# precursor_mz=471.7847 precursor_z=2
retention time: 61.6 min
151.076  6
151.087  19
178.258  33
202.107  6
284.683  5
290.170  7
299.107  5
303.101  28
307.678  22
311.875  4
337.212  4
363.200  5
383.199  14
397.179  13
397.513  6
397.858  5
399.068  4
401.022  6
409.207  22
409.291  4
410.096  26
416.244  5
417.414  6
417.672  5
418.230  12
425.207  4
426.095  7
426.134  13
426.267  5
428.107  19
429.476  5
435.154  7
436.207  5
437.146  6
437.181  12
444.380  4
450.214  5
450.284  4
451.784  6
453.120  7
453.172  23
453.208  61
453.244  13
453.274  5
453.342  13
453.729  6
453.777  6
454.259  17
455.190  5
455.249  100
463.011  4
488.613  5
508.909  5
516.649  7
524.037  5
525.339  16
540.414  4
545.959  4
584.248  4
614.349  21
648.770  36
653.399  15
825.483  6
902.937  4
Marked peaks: 290.170 = y3; 418.230 = y4; 426.267 = b4; 525.339 = b5; 653.399 = b6; 825.483 = b8
First choice: ALIQVQATV [0.90]
Mods: none
Mass error: +0.3 ppm
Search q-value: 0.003
Neutral mass: 941.555 Da
Order not fixed by the main ion series: A1-Q4, A7-T8

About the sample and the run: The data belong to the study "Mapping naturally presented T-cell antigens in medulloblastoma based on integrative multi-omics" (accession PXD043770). The sample comes from Homo sapiens. Sample details: material: brain tumor tissue; clinical group: medulloblastoma; extract: HLA class I immunoprecipitation (W6/32). Protease treatment was omitted before the peptides were measured. The peptide ions were fragmented by CID; the mass spectrometer was Orbitrap Fusion Lumos.